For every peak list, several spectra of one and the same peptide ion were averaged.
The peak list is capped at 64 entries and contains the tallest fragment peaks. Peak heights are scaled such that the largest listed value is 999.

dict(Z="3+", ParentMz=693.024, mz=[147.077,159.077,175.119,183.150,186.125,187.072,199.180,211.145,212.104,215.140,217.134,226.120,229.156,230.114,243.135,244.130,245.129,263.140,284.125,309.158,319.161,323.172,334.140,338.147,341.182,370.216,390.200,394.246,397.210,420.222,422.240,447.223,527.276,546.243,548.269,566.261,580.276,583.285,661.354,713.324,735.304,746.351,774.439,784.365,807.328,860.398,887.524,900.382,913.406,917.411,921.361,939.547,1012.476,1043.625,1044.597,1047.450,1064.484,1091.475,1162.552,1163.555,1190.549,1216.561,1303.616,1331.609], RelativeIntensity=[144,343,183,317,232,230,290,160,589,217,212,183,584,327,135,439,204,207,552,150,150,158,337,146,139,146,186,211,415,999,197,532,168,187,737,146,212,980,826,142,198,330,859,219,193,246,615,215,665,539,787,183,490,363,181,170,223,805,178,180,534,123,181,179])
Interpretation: ADARYDDNIGVIILTGAGDK [high, 99%]
Mods: none | Calculated monoisotopic mass: 2076.0487 Da | Intensity explained: 34% | Bond coverage: 10 of 19 | Protein match: 1,4-dihydroxy-2-naphthoyl-CoA synthase (menB, P0ABU0) | Taxon: Escherichia coli | Residues the ladder does not order: A1-D2, A3-D7, N8-G10, G18-K20
Interpreted peaks: 319.161 = y3, 390.200 = y4, 447.223 = y5, 548.269 = y6, 661.354 = y7, 774.439 = y8, 887.524 = y9, 187.072 = b2, 807.328 = b7, 1091.475 = b10, 546.243 = b10(2+), 1190.549 = b11, 244.130 = y2-18, 159.077 = a2, 230.114 = a3, 1162.552 = a11, 1163.555 = a11 M+1

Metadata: The sample comes from Escherichia coli. Precursors were fragmented using HCD.